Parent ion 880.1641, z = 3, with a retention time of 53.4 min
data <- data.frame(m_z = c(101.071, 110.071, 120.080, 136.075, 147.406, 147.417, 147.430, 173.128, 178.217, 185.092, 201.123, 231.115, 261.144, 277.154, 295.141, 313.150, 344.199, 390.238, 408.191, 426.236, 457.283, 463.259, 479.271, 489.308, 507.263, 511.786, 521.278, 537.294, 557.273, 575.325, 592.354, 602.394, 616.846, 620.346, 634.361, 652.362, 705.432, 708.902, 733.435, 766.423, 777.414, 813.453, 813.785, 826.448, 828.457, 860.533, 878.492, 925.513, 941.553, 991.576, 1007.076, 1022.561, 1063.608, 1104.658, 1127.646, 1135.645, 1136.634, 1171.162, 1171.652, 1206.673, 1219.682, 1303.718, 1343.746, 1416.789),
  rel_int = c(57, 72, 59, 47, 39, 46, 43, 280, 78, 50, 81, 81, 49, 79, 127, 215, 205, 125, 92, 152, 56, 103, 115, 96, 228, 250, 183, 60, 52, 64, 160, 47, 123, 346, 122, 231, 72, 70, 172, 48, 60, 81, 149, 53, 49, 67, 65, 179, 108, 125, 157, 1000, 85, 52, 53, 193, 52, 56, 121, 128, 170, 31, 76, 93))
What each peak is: 828.46 is y7, 925.51 is y8 +P, 463.26 is y8^2, 1022.56 is y9 +P, 511.79 is y9^2, 1135.65 is y10 +L, 1206.67 is y11 +A, 1343.75 is y12 +H, 941.55 is y18^2, 1007.08 is y19^2 +M, 1063.61 is y20^2 +I, 1127.65 is y21^2 +Q, 1171.16 is y22^2 +S, 1219.68 is y23^2 +P, 813.45 is y23^3, 201.12 is b2 +TV, 173.13 is a2, 295.14 is internal PSQ-H2O, 313.15 is internal PSQ, 426.24 is internal PSQI, 557.27 is internal PSQIM, 620.35 is internal PPPTIN, 101.07 is immonium Q, 110.07 is immonium H, 813.79 is y23^3+i, 1136.63 is y10+i, 1171.65 is y22^2+i
Best hit: TVPSQIMGLVVVAHALPPPTINEVR (very high)
Modified residues: none
Monoisotopic mass: 2637.4676 Da
Share of listed intensity explained: 56%
Cleavages seen: 12 of 24
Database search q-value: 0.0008

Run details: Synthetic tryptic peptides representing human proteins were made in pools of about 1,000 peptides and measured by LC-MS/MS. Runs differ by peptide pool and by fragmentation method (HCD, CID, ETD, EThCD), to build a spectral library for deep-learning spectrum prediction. The sample: run type: standard; material: synthetic tryptic peptide pool. The measurements used Orbitrap Fusion ETD as the mass spectrometer and HCD for fragmentation. Sample: chemically synthesised peptides.